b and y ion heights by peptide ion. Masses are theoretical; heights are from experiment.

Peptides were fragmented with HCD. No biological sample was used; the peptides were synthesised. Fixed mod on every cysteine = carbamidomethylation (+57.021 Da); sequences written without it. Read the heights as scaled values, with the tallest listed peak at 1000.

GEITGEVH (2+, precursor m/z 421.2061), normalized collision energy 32
156.077 : 1000 (y1)
187.071 : 340 (b2)
255.145 : 300 (y2)
271.632 : 20 (y5^2)
300.155 : 30 (b3)
384.188 : 40 (y3)
401.203 : 60 (b4)
441.209 : 270 (y4)
542.257 : 530 (y5)
655.341 : 140 (y6)

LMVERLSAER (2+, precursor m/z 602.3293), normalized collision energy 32
175.119 : 1000 (y1)
245.132 : 440 (b2)
344.200 : 70 (b3)
366.212 : 480 (y6^2)
375.199 : 70 (y3)
430.733 : 50 (y7^2)
462.231 : 140 (y4)
473.243 : 30 (b4)
480.267 : 110 (y8^2)
545.787 : 110 (y9^2)
575.315 : 250 (y5)
629.344 : 120 (b5)
829.460 : 50 (b7)
860.458 : 30 (y7)
900.497 : 130 (b8)
959.527 : 30 (y8)
1029.540 : 600 (b9)
1090.567 : 20 (y9)

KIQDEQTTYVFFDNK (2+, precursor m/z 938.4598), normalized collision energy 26
147.113 : 160 (y1)
242.186 : 160 (b2)
261.156 : 1000 (y2)
370.245 : 150 (b3)
376.183 : 580 (y3)
485.272 : 460 (b4)
523.251 : 520 (y4)
614.314 : 100 (b5)
670.320 : 840 (y5)
742.373 : 150 (b6)
769.388 : 330 (y6)
817.870 : 160 (y13^2)
843.421 : 120 (b7)
874.412 : 110 (y14^2)
932.451 : 250 (y7)
944.468 : 140 (b8)
1033.499 : 170 (y8)
1107.532 : 290 (b9)
1134.547 : 300 (y9)
1206.600 : 740 (b10)
1262.605 : 200 (y10)
1353.668 : 290 (b11)
1391.648 : 280 (y11)
1500.737 : 150 (b12)
1506.675 : 270 (y12)
1615.764 : 360 (b13)
1634.733 : 230 (y13)
1747.817 : 160 (y14)

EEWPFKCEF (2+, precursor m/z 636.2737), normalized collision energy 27
166.086 : 200 (y1)
259.092 : 290 (b2)
414.191 : 330 (y6^2)
445.172 : 60 (b3)
455.159 : 60 (y3)
507.231 : 280 (y7^2)
583.254 : 70 (y4)
730.323 : 90 (y5)
827.376 : 1000 (y6)
1013.455 : 210 (y7)
1106.461 : 90 (b8)

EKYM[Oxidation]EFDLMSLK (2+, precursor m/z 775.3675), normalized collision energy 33
147.113 : 840 (y1)
258.145 : 340 (b2)
260.197 : 480 (y2)
347.229 : 1000 (y3)
421.208 : 700 (b3)
478.269 : 580 (y4)
565.267 : 20 (y9^2)
568.244 : 80 (b4)
591.353 : 640 (y5)
646.799 : 100 (y10^2)
697.286 : 80 (b5)
706.380 : 380 (y6)
710.846 : 360 (y11^2)
844.355 : 40 (b6)
853.449 : 660 (y7)
959.382 : 180 (b7)
982.491 : 880 (y8)
1072.466 : 140 (b8)
1129.527 : 480 (y9)
1203.506 : 20 (b9)
1290.538 : 60 (b10)
1292.590 : 600 (y10)

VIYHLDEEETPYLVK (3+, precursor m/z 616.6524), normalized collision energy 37
147.113 : 490 (y1)
213.160 : 296 (b2)
246.181 : 459 (y2)
257.145 : 10 (b4^2)
310.194 : 377 (y5^2)
359.265 : 398 (y3)
360.718 : 41 (y6^2)
376.223 : 61 (b3)
435.721 : 10 (b7^2)
513.282 : 316 (b4)
522.329 : 275 (y4)
619.381 : 1000 (y5)
626.366 : 184 (b5)
720.429 : 286 (y6)
736.867 : 51 (y12^2)
741.393 : 235 (b6)
818.399 : 20 (y13^2)
849.472 : 102 (y7)
870.436 : 245 (b7)
978.514 : 31 (y8)
999.478 : 204 (b8)
1107.557 : 20 (y9)
1128.521 : 92 (b9)
1222.584 : 61 (y10)
1229.568 : 20 (b10)
1335.668 : 61 (y11)